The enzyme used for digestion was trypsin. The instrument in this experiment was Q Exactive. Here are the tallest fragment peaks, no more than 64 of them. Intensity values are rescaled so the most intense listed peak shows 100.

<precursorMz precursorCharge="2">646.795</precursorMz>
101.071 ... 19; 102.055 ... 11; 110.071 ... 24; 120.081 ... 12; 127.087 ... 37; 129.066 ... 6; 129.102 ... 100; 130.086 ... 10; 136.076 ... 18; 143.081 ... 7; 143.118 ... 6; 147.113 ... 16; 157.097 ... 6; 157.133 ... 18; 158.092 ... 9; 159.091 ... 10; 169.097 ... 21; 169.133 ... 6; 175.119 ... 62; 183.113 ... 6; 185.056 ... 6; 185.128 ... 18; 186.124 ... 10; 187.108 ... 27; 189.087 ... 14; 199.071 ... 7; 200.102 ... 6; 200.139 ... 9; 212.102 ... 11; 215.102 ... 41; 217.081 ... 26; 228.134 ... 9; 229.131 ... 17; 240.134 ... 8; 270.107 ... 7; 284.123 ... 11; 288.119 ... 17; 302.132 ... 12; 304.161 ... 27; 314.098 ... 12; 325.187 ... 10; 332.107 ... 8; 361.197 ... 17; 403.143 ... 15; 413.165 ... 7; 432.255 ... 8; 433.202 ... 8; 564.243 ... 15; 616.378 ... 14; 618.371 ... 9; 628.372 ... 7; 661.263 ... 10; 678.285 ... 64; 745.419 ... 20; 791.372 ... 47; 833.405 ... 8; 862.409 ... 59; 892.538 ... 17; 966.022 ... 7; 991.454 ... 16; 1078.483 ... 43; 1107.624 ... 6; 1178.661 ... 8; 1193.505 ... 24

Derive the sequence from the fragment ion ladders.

The precursor has m/z 646.795 and charge 2+, which gives a neutral mass of 1291.575 Da.

y series read C-terminus first; origin at water plus a proton (19.018):
y1 175.119: +156.101 = R
y2 304.161: +129.042 = E
y3 433.202: +129.041 = E
y4 564.243: +131.041 = M
y5 678.285: +114.042 = N
y6 791.372: +113.087 = L/I
y7 862.409: +71.037 = A
y8 991.454: +129.045 = E
y9 1078.483: +87.029 = S
y10 1193.505: +115.022 = D
Step from the last y ion to MH+: 99.08 = V

b ladder, read from the N-terminal end, beginning with a proton (1.007):
b2 215.102: +214.095 = tentatively D + V, order unknown
b3 302.132: +87.030 = S

VDSEAINMEER, calculated mass 1291.571 Da, is the peptide that was matched. The masses do not tell L from I, so that choice is not read from the ladders.

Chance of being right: 0.99
Peak labels: 102.055 -> immonium E; 157.133 -> int(AI-CO); 158.092 -> y1-NH3; 175.119 -> y1; 185.128 -> int(AI); 187.108 -> a2; 189.087 -> int(SE-CO); 199.071 -> int(SE-H2O); 200.139 -> int(IN-CO); 215.102 -> b2; 217.081 -> int(SE); 228.134 -> int(IN); 270.107 -> int(SEA-H2O); 284.123 -> b3-H2O; 288.119 -> int(SEA); 302.132 -> b3; 304.161 -> y2; 314.098 -> int(DSE-H2O); 332.107 -> int(DSE); 403.143 -> int(DSEA); 413.165 -> b4-H2O; 433.202 -> y3; 564.243 -> y4; 661.263 -> y5-NH3; 678.285 -> y5; 791.372 -> y6; 862.409 -> y7; 991.454 -> y8; 1078.483 -> y9; 1193.505 -> y10